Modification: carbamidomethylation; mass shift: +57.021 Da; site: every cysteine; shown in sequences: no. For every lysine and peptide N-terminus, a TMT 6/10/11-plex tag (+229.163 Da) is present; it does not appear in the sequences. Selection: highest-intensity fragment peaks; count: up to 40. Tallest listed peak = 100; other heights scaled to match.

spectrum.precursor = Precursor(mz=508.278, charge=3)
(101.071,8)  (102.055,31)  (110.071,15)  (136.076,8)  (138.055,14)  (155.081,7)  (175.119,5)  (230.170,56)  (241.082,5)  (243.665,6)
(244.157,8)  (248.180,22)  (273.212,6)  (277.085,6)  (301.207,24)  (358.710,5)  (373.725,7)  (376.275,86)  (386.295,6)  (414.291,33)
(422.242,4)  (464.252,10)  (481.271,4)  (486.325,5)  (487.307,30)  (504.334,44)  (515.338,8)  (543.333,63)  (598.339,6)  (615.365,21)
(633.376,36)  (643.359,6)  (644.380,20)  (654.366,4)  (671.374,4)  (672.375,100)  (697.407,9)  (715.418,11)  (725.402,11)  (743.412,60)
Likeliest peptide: ALEEAM[Oxidation]EQK
Match confidence: confident
Formula: C59[13C]8H113N13[15N]2O22S
Calculated mass: 1521.8114 Da
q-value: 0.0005
Source protein: Myosin-9 (Myh9, Q8VDD5)
Position in protein: 1484-1492
Species: Mus musculus
Residues the ladder does not order: none
Annotated peaks: immonium Q (101.071), immonium E (102.055), cleaved tag (230.170), y2-NH3^2 (244.157), a1 (273.212), internal-M[Oxidation]E (277.085), b1 (301.207), y1 (376.275), a2 (386.295), b2 (414.291), y2-H2O (486.325), y2-NH3 (487.307), y2 (504.334), a3 (515.338), b3 (543.333), y3-H2O (615.365), y3 (633.376), a4 (644.380), b4-H2O (654.366), b4 (672.375), a5 (715.418), b5-H2O (725.402), b5 (743.412)

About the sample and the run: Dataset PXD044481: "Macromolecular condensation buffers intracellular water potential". Taxon: Mus musculus. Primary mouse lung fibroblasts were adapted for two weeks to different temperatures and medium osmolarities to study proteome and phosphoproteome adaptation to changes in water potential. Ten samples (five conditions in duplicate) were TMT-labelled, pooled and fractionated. Conditions of this sample: material: primary lung fibroblasts; tmt channels: control, hypoosmotic, hyperosmotic, low temperature, high temperature (duplicates) mixed in one run. enzyme=trypsin. Tandem mass spectra were obtained on Q Exactive by means of HCD fragmentation.